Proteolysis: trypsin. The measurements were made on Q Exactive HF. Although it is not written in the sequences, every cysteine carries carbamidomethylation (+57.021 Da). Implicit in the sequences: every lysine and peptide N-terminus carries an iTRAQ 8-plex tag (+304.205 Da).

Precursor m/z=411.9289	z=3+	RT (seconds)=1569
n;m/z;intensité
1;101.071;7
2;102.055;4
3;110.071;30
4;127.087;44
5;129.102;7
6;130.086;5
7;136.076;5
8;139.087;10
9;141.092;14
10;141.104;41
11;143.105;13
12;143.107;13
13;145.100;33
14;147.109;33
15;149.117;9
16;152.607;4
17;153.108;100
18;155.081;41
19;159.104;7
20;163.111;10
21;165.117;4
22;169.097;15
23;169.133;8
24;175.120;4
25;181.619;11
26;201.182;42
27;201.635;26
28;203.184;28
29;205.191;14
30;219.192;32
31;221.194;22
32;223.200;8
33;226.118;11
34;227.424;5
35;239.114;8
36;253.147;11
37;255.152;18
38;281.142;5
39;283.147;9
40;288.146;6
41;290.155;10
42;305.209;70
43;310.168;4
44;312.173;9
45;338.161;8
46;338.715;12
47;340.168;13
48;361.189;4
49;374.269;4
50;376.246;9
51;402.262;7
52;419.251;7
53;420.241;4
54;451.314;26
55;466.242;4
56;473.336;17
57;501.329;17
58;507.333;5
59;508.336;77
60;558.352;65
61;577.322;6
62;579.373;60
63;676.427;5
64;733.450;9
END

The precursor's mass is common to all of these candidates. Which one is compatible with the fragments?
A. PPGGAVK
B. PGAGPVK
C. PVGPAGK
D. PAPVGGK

Answer: C

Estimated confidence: 99%
Marked peaks: 226.118 (internal-GPA), 305.209 (tag ion), 338.715 (y4^2), 374.269 (a1), 402.262 (b1), 451.314 (y1), 473.336 (a2), 501.329 (b2), 508.336 (y2), 558.352 (b3), 579.373 (y3), 676.427 (y4), 733.450 (y5)